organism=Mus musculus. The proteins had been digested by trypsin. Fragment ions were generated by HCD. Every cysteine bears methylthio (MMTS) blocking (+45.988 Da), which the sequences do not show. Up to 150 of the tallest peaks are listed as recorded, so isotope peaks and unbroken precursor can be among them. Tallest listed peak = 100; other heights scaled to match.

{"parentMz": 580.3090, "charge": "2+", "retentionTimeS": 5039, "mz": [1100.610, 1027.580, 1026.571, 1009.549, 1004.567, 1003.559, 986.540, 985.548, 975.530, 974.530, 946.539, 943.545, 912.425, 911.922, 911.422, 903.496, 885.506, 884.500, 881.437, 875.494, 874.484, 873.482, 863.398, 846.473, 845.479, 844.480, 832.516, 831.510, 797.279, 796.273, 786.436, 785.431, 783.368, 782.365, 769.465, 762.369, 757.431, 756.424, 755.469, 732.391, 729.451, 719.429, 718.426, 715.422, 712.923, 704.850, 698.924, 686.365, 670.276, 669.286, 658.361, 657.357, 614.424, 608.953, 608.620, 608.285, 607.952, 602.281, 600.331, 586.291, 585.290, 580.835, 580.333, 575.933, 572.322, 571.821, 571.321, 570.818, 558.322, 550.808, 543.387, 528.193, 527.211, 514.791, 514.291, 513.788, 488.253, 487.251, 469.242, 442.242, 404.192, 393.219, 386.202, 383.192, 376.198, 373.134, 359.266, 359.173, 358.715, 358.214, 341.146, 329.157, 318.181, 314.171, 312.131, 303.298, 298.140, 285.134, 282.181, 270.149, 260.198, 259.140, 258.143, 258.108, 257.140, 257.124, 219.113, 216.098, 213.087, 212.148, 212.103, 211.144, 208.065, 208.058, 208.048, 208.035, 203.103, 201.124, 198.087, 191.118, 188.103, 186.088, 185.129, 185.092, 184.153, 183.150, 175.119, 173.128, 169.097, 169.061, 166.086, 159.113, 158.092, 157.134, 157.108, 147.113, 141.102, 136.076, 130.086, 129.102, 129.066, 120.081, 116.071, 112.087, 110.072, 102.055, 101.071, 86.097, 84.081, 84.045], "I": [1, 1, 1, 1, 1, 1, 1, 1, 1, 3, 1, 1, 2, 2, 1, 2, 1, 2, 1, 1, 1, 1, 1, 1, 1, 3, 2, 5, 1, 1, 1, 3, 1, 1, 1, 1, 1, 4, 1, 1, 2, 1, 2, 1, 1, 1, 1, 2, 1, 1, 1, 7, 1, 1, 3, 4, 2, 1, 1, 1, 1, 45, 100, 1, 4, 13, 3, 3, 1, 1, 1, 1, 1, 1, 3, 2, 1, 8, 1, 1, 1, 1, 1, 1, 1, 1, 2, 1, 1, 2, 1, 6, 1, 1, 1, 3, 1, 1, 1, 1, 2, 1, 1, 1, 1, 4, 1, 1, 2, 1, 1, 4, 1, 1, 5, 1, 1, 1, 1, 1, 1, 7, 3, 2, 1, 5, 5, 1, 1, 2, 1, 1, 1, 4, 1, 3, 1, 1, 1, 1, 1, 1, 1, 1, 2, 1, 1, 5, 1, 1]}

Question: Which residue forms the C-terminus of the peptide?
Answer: Residue: lysine (K).

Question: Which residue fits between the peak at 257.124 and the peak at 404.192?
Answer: The gap comes to 147.068. The residue that fits is phenylalanine (F), residue mass 147.068.

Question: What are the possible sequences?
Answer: GQAFVGLPNEK
P(correct): 99%
Alternatives: none

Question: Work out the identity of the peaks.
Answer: 147.113 (y1); 487.251 (y4); 600.331 (y5); 657.357 (y6); 756.424 (y7); 903.496 (y8); 974.530 (y9); 186.088 (b2); 257.124 (b3); 404.192 (b4); 129.102 (y1-H2O); 130.086 (y1-NH3); 258.143 (y2-H2O); 469.242 (y4-H2O); 169.061 (b2-NH3); 158.092 (a2); 376.198 (a4); 318.181 (internal AFV); 341.146 (internal PNE); 84.045 (E-H2O immonium); 84.081 (K-NH3 immonium); 86.097 (L/I immonium); 101.071 (Q immonium); 102.055 (E immonium); 120.081 (F immonium); 488.253 (y4 isotope); 658.361 (y6 isotope); 757.431 (y7 isotope); 975.530 (y9 isotope)
Likely co-fragmented peptide: RGDLPFVVTR, charge 2, m/z 580.33; its peaks: 175.119 (y1); 329.157 (b3); 442.242 (b4); 686.365 (b6); 718.426 (y6); 785.431 (b7); 831.510 (y7); 884.500 (b8); 946.539 (y8); 985.548 (b9); 1003.559 (y9)